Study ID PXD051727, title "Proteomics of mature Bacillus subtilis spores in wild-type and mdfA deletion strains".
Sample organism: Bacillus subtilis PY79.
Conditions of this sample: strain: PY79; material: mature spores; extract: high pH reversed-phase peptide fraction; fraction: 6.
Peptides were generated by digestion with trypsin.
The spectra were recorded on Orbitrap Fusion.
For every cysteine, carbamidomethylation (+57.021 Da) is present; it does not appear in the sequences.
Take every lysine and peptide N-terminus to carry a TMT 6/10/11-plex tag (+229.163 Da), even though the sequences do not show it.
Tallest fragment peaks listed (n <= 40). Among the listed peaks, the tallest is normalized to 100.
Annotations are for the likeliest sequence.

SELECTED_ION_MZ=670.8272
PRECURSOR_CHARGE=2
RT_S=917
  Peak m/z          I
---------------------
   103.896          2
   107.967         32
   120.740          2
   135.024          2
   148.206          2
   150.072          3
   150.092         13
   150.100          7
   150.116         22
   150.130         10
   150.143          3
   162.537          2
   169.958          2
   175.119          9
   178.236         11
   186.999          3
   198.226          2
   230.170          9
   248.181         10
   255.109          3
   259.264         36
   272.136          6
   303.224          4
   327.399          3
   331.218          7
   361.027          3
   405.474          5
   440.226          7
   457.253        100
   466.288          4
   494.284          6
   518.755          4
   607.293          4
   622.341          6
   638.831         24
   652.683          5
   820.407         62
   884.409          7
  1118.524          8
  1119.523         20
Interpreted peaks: y1 (175.119); y4 (457.253); b1 (331.218); b2 (494.284); b3 (622.341); b5 (884.409); y2-NH3 (272.136); y4-NH3 (440.226); b5-CH4SO (820.407); a1 (303.224); a2 (466.288); p-CH4SO++ (638.831); tag ion (230.170)
Match: TYQM(ox)DPANR, probability 0.99
Elemental formula: C53[13C]4H90N15[15N]O19S
Monoisotopic mass: 1339.6393 Da
Precursor mass error: +0.4 ppm
Matched intensity: 53%
Protein match: Delta-aminolevulinic acid dehydratase (hemB, P30950)
Location: 219-227
Protein's organism: Bacillus subtilis
Stretches of unproven order: M4-D5, P6-N8